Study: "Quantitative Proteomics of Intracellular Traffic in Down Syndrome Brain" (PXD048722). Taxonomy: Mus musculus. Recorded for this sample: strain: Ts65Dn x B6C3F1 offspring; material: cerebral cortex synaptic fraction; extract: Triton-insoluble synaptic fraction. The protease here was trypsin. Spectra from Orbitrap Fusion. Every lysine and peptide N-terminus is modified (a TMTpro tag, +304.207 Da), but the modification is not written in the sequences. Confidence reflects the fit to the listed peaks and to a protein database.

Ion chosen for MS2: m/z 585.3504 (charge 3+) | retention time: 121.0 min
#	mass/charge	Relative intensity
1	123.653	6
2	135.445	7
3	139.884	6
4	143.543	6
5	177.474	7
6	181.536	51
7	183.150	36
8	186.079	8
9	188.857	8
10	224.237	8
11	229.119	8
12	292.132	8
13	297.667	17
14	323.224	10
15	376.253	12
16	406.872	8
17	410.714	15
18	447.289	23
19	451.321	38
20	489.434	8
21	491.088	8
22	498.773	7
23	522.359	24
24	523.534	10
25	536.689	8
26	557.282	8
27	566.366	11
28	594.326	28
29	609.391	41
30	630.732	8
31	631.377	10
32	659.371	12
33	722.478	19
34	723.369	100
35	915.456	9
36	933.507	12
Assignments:
| m/z | ion |
|---|---|
| 723.369 | b(4) |
| 609.391 | y(3) |
| 451.321 | y(1) |
| 594.326 | b(3) |
| 522.359 | y(2) |
| 447.289 | b(2) |
| 722.478 | y(4) |
| 933.507 | b(6) |
| 376.253 | b(1) |
| 659.371 | b(4)-CH4SO |
Leading candidate: AAM[Oxidation]EPIVISAK
Confidence: very strong, 99%
Other possibilities: n/a
Monoisotopic mass: 1753.0305 Da
Share of listed intensity explained: 51%
Bond coverage: 9 of 10
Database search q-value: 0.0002
Protein: Talin-1 (Tln1, P26039)
Species: Mus musculus
Neutral mass: 1753.029 Da